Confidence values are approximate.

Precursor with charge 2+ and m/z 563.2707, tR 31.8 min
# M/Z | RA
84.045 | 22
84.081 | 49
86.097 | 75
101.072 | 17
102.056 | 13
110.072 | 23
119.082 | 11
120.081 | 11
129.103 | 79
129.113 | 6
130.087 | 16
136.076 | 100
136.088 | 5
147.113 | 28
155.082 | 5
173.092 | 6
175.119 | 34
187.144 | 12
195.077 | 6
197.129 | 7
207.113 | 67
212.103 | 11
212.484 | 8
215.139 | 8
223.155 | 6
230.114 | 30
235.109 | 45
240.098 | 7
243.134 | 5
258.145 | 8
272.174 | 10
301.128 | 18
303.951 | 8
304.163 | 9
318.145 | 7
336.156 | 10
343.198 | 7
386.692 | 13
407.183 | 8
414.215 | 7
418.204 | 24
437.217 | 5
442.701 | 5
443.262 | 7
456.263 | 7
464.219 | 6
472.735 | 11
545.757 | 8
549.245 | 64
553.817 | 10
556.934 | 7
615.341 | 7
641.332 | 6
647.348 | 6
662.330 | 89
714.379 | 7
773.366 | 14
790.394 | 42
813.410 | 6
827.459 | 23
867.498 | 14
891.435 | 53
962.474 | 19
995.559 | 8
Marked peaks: 84.045 imm E-H2O, 86.097 imm L/I, 101.072 imm Q, 102.056 imm E, 129.113 imm R, 136.076 imm Y, 155.082 int AT-H2O, 173.092 int AT, 175.119 y1+, 207.113 a2+, 212.103 int TQ-H2O, 230.114 int TQ, 235.109 b2+, 304.163 y2+, 318.145 b3-H2O+, 336.156 b3+, 343.198 int TQL, 386.692 y6-H2O++, 418.204 y3+, 437.217 y7-H2O++, 464.219 b4+, 472.735 y8-H2O++, 549.245 y4+, 662.330 y5+, 773.366 y6-NH3+, 790.394 y6+, 891.435 y7+, 962.474 y8+
Best hit: YATQLMNER
Match confidence: 99%
Modified residues: none
Theoretical neutral mass: 1124.5284 Da
Error: -1.4 ppm
Explained intensity: 63%
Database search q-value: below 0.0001
Species: Mus musculus
Precursor neutral mass: 1124.527 Da
Order not shown by the fragments: none

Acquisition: The material is from Mus musculus. Digestion: trypsin. Instrument: Q Exactive HF (fragmentation by HCD).